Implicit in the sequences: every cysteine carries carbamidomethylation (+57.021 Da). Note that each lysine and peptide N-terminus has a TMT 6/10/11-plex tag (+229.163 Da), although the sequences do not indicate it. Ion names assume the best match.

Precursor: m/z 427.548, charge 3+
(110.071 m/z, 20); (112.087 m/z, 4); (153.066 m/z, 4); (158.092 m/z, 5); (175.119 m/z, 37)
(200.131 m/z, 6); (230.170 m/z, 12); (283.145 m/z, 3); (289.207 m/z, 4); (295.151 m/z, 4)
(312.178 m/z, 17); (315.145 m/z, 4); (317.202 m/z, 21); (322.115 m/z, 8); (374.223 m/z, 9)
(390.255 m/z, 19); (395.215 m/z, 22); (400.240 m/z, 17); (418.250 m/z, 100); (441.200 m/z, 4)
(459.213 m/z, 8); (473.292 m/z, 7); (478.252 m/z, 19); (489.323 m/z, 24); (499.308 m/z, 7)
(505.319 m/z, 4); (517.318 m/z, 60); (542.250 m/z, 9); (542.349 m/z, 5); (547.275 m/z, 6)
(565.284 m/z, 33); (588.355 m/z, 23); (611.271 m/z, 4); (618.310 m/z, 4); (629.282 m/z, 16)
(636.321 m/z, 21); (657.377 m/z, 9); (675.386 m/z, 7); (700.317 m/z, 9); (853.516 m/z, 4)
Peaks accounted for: 175.119 -> y1+ +R, 312.178 -> y2+ +H, 459.213 -> y3+ +M[+15.9949], 317.202 -> b1+ +S, 418.250 -> b2+ +T, 517.318 -> b3+ +V, 588.355 -> b4+ +A, 675.386 -> b5+ +S, 158.092 -> y1-NH3+, 295.151 -> y2-NH3+, 395.215 -> y3-CH4SO+, 441.200 -> y3-H2O+, 542.250 -> y4-CH4SO+, 629.282 -> y5-CH4SO+, 700.317 -> y6-CH4SO+, 400.240 -> b2-H2O+, 499.308 -> b3-H2O+, 657.377 -> b5-H2O+, 289.207 -> a1+, 390.255 -> a2+, 489.323 -> a3+, 110.071 -> immonium H, 112.087 -> immonium R-NH3, 230.170 -> intact tag
Candidates, best first:
1) STVASM[+15.9949]M[+15.9949]HR | 0.99
Mods: oxidation on M6 and oxidation on M7
Chemical formula: C48[13C]4H90N15[15N]O17S2
Explained intensity: 77%
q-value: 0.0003
Order taken from the database: none

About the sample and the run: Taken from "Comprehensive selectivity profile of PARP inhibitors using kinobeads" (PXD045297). The specimen is from Homo sapiens. Experimental condition: material: lysate mix of HEK293, K-562, HepG2 cells and placenta; method: kinobeads pull-down, TMT labelled. Proteolysis: trypsin.